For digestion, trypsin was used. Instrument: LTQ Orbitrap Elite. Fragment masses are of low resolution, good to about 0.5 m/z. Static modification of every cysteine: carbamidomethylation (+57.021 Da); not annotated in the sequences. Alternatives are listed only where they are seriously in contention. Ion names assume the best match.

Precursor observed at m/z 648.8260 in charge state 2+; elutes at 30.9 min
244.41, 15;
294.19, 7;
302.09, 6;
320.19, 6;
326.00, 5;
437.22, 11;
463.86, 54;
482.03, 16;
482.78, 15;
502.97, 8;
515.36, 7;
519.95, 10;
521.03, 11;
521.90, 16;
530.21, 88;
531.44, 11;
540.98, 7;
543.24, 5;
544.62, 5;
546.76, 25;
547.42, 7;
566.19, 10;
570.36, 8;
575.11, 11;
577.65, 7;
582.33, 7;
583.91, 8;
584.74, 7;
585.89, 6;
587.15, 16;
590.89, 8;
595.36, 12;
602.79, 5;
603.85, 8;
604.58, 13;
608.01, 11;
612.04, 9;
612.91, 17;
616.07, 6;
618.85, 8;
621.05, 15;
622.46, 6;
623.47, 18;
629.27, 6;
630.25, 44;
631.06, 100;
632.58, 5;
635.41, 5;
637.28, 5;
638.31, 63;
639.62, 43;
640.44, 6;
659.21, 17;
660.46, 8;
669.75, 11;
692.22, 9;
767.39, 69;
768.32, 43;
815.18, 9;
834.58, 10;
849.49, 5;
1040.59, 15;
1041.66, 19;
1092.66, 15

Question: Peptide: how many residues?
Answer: Peptide length = 13 residues.

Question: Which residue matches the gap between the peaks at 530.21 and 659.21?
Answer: The gap is 129.00, which matches glutamate (E), residue mass 129.04.

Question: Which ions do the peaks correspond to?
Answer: y5 = 530.21; b8 = 767.39; b7 = 638.31; b8 isotope = 768.32; p-H2O 2+ = 639.62; b11 2+ = 546.76; y6 = 659.21; b11 = 1092.66; y10 = 1040.59; y3 = 320.19; y3-H2O = 302.09

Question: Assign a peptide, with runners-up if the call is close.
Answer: AGKPQGVEPLDGE - 99%

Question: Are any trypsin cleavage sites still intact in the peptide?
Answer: Missed cleavages: none.

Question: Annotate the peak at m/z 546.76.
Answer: The peak at m/z 546.76 belongs to b11 2+, i.e. the first 11 residues (AGKPQGVEPLD), charge 2+.